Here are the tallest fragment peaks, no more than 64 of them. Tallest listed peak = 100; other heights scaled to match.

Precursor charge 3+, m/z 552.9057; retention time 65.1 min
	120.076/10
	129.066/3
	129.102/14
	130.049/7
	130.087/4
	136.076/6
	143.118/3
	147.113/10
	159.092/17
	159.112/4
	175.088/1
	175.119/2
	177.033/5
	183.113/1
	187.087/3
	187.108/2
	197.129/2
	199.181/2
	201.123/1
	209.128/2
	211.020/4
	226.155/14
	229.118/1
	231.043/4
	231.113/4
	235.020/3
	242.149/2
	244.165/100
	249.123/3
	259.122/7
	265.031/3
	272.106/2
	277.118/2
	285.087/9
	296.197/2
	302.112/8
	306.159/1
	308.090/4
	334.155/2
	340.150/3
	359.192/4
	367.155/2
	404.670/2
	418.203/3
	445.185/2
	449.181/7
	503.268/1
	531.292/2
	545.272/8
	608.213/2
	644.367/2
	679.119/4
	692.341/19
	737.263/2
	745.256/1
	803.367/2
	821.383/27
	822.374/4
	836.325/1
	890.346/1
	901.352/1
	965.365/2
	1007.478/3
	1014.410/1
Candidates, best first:
1) AGLC[Glutathione]SVEFWDPK (confidence 90%)
Elemental formula: C72H105N17O24S2 | Mass error: -0.4 ppm | Bonds covered: 10 of 11 | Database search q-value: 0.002 | Protein: Dipeptidyl peptidase 3 (SMACR_04358, A0A8S9A2N1) | Observed mass: 1655.695 Da | Order not fixed by the main ion series: A1-G2
Annotated peaks: 129.07 is b2; 129.10 is y1-H2O; 130.09 is y1-NH3; 147.11 is y1; 159.09 is imm. W; 159.11 is internal-SV-CO; 187.11 is internal-SV; 201.12 is internal-VE-CO; 226.16 is y2-H2O; 229.12 is internal-VE; 242.15 is b3; 244.17 is y2; 249.12 is internal-EF-CO; 277.12 is internal-EF; 302.11 is internal-WD; 306.16 is internal-FW-CO; 334.16 is internal-FW; 359.19 is y3; 449.18 is internal-FWD; 545.27 is y4; 692.34 is y5; 737.26 is b5; 803.37 is y6-H2O; 821.38 is y6; 836.33 is b6; 965.37 is b7; 1007.48 is y8

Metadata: Species of origin: Sordaria macrospora. Sample details: strain: R19027 (wild type); genotype: wild type; genome: PRJNA391581; material: mycelium; time: 7 days; medium: BMM liquid medium; method: trypsin digestion, pH 8. The protein sample was treated with trypsin for digestion.